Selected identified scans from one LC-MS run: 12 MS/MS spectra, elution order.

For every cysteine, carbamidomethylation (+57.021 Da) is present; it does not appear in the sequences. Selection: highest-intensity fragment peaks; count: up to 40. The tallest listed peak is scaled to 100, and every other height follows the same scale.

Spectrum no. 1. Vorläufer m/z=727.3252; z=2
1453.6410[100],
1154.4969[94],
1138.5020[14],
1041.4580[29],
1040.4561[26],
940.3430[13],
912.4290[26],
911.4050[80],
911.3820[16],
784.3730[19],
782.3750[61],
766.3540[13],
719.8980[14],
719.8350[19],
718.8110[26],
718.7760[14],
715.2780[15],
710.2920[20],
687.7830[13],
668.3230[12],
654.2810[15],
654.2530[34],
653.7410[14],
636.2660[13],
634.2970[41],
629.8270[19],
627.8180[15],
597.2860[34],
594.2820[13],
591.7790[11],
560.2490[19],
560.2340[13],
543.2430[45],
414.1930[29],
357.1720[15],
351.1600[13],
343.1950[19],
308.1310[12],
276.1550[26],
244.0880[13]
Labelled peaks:
* 1453.6410 = prec
* 1154.4969 = y10
* 911.4050 = y8
* 782.3750 = y7
* 543.2430 = b5
* 634.2970 = y11^2
* 597.2860 = y5
* 414.1930 = b4
* 1041.4580 = y9 isotope
* 718.8110 = prec-NH3^2
* 1040.4561 = y9
* 276.1550 = y2
* 654.2810 = b6-H2O
* 668.3230 = y6
Suggested sequence: GELNEENASAYEK
Confidence: 0.99
Modified residues: none; Precursor mass error: -0.7 ppm; Bond coverage: 8 of 12; Observed mass: 1452.636 Da

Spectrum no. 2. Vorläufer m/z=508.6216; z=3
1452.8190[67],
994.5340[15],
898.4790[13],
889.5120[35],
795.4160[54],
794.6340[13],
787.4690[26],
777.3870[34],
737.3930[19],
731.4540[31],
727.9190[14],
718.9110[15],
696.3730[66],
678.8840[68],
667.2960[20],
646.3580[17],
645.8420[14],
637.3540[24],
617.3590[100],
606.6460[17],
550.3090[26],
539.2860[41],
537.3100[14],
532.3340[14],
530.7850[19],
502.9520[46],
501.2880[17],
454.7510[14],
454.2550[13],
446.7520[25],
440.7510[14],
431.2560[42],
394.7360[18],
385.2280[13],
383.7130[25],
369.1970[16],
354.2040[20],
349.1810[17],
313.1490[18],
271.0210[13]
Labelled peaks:
* 617.3590 = y6
* 1452.8190 = y14
* 502.9520 = prec-NH3^3
* 431.2560 = y4
* 777.3870 = b8-NH3
* 550.3090 = y11^2
* 787.4690 = y8
* 737.3930 = b7
* 313.1490 = PNT internal
* 369.1970 = b7^2
* 994.5340 = b10
* 454.2550 = b9^2
* 385.2280 = y8-H2O^2
Suggested sequence: APKQPNTGLSVGLNK
Confidence: 0.90
Modified residues: none; Precursor mass error: -2.5 ppm; Bond coverage: 6 of 14; Observed mass: 1522.843 Da

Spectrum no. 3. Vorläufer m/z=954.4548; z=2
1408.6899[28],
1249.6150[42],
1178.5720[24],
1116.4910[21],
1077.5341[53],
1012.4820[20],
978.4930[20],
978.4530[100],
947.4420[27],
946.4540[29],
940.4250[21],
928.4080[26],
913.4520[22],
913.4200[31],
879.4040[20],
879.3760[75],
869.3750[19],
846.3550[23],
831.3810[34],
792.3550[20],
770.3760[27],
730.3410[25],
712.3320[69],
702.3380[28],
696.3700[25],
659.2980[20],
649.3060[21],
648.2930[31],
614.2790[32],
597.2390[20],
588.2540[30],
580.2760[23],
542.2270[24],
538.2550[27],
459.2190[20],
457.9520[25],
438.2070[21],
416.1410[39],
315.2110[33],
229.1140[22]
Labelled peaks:
* 978.4530 = y10
* 879.3760 = y9
* 712.3320 = b8-H2O
* 1077.5341 = y11
* 1249.6150 = y13
* 831.3810 = b9
* 648.2930 = y6
* 913.4200 = b10-NH3
* 588.2540 = b6
* 702.3380 = a8
* 730.3410 = b8
* 1178.5720 = y12
* 229.1140 = b2
* 792.3550 = y8
* 659.2980 = b7
* 1012.4820 = b11-NH3
Suggested sequence: VEASNSAATVVSGSSDMPAK
Confidence: 0.90
Modified residues: none; Precursor mass error: +0.4 ppm; Bond coverage: 9 of 19; Observed mass: 1906.895 Da

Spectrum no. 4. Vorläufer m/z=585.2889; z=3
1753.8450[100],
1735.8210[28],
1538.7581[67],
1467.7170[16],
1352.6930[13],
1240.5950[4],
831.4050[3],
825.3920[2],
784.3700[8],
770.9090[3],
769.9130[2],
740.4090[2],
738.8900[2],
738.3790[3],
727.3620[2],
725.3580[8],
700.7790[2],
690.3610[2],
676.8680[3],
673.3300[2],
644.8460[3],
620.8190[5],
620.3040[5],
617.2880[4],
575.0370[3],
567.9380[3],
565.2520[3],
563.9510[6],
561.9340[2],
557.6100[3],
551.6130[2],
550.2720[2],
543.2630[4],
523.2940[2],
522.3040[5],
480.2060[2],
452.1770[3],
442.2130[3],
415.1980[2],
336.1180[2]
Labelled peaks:
* 1753.8450 = prec
* 1538.7581 = y13
* 1467.7170 = y12
* 1352.6930 = y11
* 784.3700 = y6
* 725.3580 = y12-H2O^2
* 563.9510 = prec-CH4SO^3
* 620.3040 = y10^2
* 522.3040 = y4
* 543.2630 = b10^2
* 442.2130 = y7^2
* 673.3300 = b12^2
* 825.3920 = y14-NH3^2
Suggested sequence: SQADINKNVDM[Oxidation]IYAR
Confidence: 0.99
Modified residues: oxidation on M11; Precursor mass error: -0.9 ppm; Bond coverage: 9 of 14; Observed mass: 1752.845 Da

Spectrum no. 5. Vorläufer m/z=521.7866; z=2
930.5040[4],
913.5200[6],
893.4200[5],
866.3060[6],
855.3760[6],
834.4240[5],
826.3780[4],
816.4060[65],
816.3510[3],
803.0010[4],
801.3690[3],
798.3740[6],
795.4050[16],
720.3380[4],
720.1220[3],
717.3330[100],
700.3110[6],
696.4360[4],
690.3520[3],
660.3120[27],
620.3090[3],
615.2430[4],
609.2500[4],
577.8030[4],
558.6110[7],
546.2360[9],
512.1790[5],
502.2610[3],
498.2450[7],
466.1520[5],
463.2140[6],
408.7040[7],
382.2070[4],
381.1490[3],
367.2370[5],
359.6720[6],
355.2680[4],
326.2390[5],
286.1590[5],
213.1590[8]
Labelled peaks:
* 717.3330 = y6
* 816.4060 = y7
* 660.3120 = y5
* 546.2360 = y4-NH3
* 213.1590 = LV internal
* 408.7040 = y7^2
* 700.3110 = y6-NH3
* 326.2390 = b3
* 382.2070 = VGPQ internal
Suggested sequence: LLVGPQMER
Confidence: 0.90
Modified residues: none; Precursor mass error: -5.2 ppm; Bond coverage: 3 of 8; Observed mass: 1041.559 Da

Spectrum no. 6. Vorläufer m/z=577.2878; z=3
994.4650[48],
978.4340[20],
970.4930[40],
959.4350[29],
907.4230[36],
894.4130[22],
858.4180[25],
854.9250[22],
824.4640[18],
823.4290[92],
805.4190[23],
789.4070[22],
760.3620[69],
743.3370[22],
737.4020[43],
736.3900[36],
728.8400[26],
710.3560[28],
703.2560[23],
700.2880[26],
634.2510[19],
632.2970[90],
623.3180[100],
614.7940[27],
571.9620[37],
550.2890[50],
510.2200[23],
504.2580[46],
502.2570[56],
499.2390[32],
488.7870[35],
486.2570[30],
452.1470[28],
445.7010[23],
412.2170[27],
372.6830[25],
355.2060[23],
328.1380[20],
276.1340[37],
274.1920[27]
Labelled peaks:
* 623.3180 = b6
* 823.4290 = b8
* 632.2970 = y5
* 760.3620 = y6
* 994.4650 = y8
* 970.4930 = b9
* 276.1340 = FQ internal
* 907.4230 = y7
* 736.3900 = b7
* 274.1920 = y2
* 412.2170 = b8^2
* 728.8400 = b13^2
* 445.7010 = y7-NH3^2
* 805.4190 = b8-H2O
* 743.3370 = y6-NH3
Suggested sequence: LSHGDIISFQENDVR
Confidence: 0.90
Modified residues: none; Precursor mass error: -0.9 ppm; Bond coverage: 6 of 14; Observed mass: 1728.842 Da

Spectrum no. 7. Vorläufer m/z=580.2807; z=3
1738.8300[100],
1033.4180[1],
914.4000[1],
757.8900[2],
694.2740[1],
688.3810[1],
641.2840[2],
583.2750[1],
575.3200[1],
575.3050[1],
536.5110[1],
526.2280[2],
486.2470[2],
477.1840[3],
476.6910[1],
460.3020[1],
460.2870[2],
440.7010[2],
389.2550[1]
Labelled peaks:
* 526.2280 = b9^2
* 460.2870 = y4
* 476.6910 = b8^2
* 575.3200 = y5
* 1033.4180 = b9-H2O
* 389.2550 = y3
Suggested sequence: [Gln->pyro-Glu]-QESDRHTDVLDAITR
Confidence: 0.90
Modified residues: cyclisation to pyroglutamate on the N-terminus; Precursor mass error: -4.5 ppm; Bond coverage: 5 of 14; Observed mass: 1737.820 Da

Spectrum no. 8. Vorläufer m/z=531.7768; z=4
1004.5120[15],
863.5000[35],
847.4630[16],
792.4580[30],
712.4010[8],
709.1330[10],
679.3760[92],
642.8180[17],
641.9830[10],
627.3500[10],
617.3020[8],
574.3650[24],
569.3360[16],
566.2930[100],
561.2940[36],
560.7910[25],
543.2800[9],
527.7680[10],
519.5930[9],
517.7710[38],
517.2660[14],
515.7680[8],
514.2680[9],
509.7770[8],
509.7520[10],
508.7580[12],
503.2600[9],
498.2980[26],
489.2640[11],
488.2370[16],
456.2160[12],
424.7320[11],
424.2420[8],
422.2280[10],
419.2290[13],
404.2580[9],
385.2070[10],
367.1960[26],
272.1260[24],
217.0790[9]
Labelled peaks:
* 560.7910 = y10^2
* 574.3650 = y5
* 569.3360 = b5
* 847.4630 = y8
* 1004.5120 = b9
* 517.2660 = y9^2
* 508.7580 = y9-NH3^2
* 404.2580 = y3
* 424.2420 = y8^2
Suggested sequence: ALRLDTGNYSWGSEAVTRK
Confidence: 0.90
Modified residues: none; Precursor mass error: +1.0 ppm; Bond coverage: 6 of 18; Observed mass: 2123.078 Da
Apparently also in the isolation window: EAALLFQSGK, 2+, precursor 532.29. Ions: b4 385.2070, y5 566.2930, y6 679.3760, y7 792.4580, y8 863.5000

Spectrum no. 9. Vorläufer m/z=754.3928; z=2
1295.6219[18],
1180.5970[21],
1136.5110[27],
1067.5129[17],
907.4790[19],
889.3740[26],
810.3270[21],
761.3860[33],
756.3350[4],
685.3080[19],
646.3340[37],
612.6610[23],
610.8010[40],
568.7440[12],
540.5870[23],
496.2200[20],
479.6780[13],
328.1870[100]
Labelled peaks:
* 328.1870 = b3
* 1180.5970 = y10
* 907.4790 = y8
* 1295.6219 = y11
* 1067.5129 = y9
Suggested sequence: IVDLCEKGDAFIK
Confidence: 0.90
Modified residues: only the fixed ones; Precursor mass error: -2.8 ppm; Bond coverage: 4 of 12; Observed mass: 1506.771 Da

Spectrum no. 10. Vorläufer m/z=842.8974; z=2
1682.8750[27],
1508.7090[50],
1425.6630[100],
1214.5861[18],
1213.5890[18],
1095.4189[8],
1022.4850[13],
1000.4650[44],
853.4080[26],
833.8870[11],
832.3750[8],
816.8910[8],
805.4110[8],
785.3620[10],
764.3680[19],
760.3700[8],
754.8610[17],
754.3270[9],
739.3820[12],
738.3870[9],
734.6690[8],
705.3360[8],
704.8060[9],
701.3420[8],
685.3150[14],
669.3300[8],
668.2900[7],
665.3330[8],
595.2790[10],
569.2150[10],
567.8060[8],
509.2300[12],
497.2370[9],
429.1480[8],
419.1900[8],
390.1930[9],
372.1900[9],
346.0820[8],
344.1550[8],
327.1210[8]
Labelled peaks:
* 1425.6630 = y12
* 1508.7090 = y13-H2O
* 1000.4650 = y8
* 853.4080 = y7
* 1214.5861 = y10 isotope
* 1213.5890 = y10
* 754.8610 = y13-H2O^2
* 685.3150 = b7
* 833.8870 = prec-H2O^2
* 569.2150 = b6-NH3
* 738.3870 = y6
* 832.3750 = b8
* 668.2900 = b7-NH3
Suggested sequence: ASTPDNVFDSQFQTK
Confidence: 0.90
Modified residues: none; Precursor mass error: +3.7 ppm; Bond coverage: 5 of 14; Observed mass: 1683.780 Da

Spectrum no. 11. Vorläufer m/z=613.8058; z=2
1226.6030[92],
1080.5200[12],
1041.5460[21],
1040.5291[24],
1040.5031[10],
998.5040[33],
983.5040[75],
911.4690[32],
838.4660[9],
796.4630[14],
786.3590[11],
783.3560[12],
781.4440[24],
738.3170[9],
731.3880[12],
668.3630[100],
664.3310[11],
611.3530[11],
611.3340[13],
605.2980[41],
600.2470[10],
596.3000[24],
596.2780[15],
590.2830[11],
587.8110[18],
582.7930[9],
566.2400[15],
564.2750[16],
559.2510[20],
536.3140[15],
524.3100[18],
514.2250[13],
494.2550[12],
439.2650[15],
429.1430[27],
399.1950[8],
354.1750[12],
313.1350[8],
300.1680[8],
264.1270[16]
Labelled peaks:
* 668.3630 = y6
* 1226.6030 = prec
* 983.5040 = y9
* 605.2980 = prec-NH3^2
* 1040.5291 = y10
* 781.4440 = y7
* 559.2510 = b5
* 524.3100 = y4
* 611.3340 = y5
* 313.1350 = b3-H2O
Suggested sequence: WGSDIGSTYLK
Confidence: 0.99
Modified residues: none; Precursor mass error: -0.7 ppm; Bond coverage: 6 of 10; Observed mass: 1225.597 Da

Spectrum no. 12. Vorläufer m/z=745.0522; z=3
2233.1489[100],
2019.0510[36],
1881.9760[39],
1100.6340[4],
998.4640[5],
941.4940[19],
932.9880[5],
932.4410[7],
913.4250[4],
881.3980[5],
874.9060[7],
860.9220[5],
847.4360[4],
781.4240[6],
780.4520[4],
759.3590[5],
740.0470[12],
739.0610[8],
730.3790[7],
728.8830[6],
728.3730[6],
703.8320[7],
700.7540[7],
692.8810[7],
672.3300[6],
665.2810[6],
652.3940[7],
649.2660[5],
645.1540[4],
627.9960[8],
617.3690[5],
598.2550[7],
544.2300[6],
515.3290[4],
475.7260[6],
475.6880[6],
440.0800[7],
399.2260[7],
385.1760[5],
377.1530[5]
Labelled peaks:
* 2233.1489 = prec
* 1881.9760 = y17
* 2019.0510 = y18
* 941.4940 = y17^2
* 627.9960 = y17^3
* 739.0610 = prec-H2O^3
* 692.8810 = y12^2
* 932.4410 = b9-H2O
* 652.3940 = y6
* 665.2810 = b6
* 475.7260 = b9^2
* 932.9880 = y17-NH3^2
* 780.4520 = y7
* 515.3290 = y5
Suggested sequence: DVHPTDIATFLDQQHGVAIR
Confidence: 0.90
Modified residues: none; Precursor mass error: +2.7 ppm; Bond coverage: 8 of 19; Observed mass: 2232.135 Da

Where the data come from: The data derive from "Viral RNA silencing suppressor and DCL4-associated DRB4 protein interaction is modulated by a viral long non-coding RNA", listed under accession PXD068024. Origin (species): Nicotiana benthamiana. Sample conditions: material: leaf; treatment: TurboID-EYFP-p14 (bait); extract: streptavidin enrichment of biotinylated proteins; dose: 200 µM biotin; time: 40 h post-infiltration plus 6 h biotin; method: timsTOF Pro 2, DDA. Protease used: trypsin.